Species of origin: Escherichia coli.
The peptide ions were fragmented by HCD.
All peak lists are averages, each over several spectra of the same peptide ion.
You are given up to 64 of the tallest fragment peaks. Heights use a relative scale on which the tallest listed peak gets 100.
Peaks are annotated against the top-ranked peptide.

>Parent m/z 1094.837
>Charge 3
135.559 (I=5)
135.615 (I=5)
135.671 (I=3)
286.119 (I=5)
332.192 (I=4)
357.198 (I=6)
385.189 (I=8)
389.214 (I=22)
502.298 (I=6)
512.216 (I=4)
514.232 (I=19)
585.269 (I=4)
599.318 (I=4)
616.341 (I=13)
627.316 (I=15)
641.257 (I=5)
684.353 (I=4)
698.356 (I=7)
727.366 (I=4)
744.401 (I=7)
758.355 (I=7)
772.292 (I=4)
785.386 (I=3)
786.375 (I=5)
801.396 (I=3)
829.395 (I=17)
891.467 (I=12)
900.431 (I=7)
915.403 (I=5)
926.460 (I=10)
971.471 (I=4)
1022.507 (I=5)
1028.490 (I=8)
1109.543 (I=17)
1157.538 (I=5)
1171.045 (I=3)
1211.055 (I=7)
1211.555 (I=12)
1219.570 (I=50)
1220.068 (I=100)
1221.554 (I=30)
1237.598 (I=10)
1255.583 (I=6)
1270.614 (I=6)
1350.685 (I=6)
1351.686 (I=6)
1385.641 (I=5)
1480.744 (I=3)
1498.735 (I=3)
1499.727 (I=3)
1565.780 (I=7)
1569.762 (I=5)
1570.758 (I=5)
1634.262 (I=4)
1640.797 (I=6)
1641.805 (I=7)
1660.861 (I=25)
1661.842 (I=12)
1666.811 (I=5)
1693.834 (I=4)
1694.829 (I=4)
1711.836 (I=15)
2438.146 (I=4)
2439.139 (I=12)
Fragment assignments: y3 = 332.192 | y4 = 389.214 | y5 = 502.298 | y6 = 616.341 | y7 = 744.401 | y8 = 891.467 | y9 = 1022.507 | y10 = 1109.543 | y11 = 1237.598 | y12 = 1350.685 | y14 = 1565.780 | y15 = 1666.811 | b3 = 286.119 | b4 = 385.189 | b5 = 514.232 | b6 = 627.316 | b7 = 758.355 | b8 = 829.395 | b12 = 1211.555 | y6-NH3 = 599.318 | y7-NH3 = 727.366 | a4 = 357.198 | a8 = 801.396 | PPGME internal = 512.216 | PPGMEE internal = 641.257 | y12 iso1 = 1351.686
Candidate: PMGVEIMAPPGMEEM(ox)TSQLQSMFQNLGGQK
Assignment confidence: highly likely
Also possible: PMGVEIMAPPGM(ox)EEMTSQLQSMFQNLGGQK (less likely)
Elemental formula: C138H224N36O46S5
Monoisotopic mass: 3281.4899 Da
Intensity explained: 37%
Bonds covered: 19 of 29
Species: Escherichia coli